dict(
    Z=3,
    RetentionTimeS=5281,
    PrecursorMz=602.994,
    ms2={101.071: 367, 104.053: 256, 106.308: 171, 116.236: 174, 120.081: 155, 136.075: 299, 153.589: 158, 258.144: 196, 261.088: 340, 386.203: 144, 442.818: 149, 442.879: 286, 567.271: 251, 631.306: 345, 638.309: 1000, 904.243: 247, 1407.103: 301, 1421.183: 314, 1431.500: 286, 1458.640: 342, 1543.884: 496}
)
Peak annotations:
567.271	y4
638.309	y5 +A
261.088	b2 +ME
631.306	b6
258.144	y2-18
386.203	y3-18
101.071	Q immonium
104.053	M immonium
136.075	Y immonium
Plausible peptides: {"MELSAVIQALIAYQEK": "probable, 90%"}
Modified residues: none
Calculated monoisotopic mass: 1805.9597 Da
Bonds covered: 4 of 15
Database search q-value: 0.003
From protein: Ribonuclease H (rnhA, A0AA87TEP8)
Neutral mass: 1805.960 Da

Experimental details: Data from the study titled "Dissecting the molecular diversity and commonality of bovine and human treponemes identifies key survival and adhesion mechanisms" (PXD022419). The sample: material: cell pellet. The digesting enzyme was trypsin. Run on Q Exactive.